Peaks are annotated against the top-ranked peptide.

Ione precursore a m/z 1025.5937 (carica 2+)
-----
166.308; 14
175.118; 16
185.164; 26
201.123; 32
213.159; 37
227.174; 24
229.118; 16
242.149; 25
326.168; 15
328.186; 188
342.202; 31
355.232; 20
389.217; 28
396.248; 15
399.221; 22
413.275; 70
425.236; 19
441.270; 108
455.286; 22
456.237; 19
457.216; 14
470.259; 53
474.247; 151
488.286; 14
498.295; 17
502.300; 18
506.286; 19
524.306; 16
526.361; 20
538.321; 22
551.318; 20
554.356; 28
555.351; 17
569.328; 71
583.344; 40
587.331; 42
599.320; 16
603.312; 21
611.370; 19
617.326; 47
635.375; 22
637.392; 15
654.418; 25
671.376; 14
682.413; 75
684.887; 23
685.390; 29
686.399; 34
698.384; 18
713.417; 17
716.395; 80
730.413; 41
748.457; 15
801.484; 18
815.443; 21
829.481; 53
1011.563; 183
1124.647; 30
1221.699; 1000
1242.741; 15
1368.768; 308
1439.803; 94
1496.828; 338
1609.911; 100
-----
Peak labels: 175.12 (y1 +R), 474.25 (y4 +PMA), 587.33 (y5 +I), 686.40 (y6 +V), 815.44 (y7 +E), 1011.56 (y9 +PV), 506.29 (y9++), 1124.65 (y10 +L), 1221.70 (y11 +P), 1368.77 (y12 +F), 684.89 (y12++), 1439.80 (y13 +A), 1496.83 (y14 +G), 1609.91 (y15 +L), 213.16 (b2 +LV), 328.19 (b3 +D), 441.27 (b4 +I), 554.36 (b5 +L), 611.37 (b6 +G), 682.41 (b7 +A), 829.48 (b8 +F), 456.24 (y4-H2O), 185.16 (a2), 413.28 (a4), 526.36 (a5), 654.42 (a7), 801.48 (a8), 201.12 (internal-DI-CO), 227.17 (internal-IL), 229.12 (internal-DI), 242.15 (internal-LGA), 326.17 (internal-PVE), 342.20 (internal-DIL), 355.23 (internal-ILGA), 389.22 (internal-LGAF), 399.22 (internal-DILG), 425.24 (internal-PVEV), 538.32 (internal-PVEVI), 635.38 (internal-PLPVEV), 685.39 (y12++ isotope)
Peptide candidates:
- LVDILGAFPLPVEVIPMAR - 99%
Molecular formula: C97H160N22O24S; Theoretical neutral mass: 2049.1697 Da; Mass error: +1.6 ppm; Share of listed intensity explained: 84%; Backbone bonds with an ion: 14 of 18; Residues the ladder does not order: L1-V2, P11-V12, P16-A18

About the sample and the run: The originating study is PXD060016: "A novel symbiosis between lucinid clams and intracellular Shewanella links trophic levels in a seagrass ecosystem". Conditions of this sample: organism: Loripes orbiculatus with symbionts (Candidatus Thiodiazotropha taylori, Shewanella sp.); material: gill tissue; setting: intertidal seagrass sediment. Digestion of the proteins employed trypsin. Fragmentation was carried out by HCD, with Q Exactive HF as the instrument.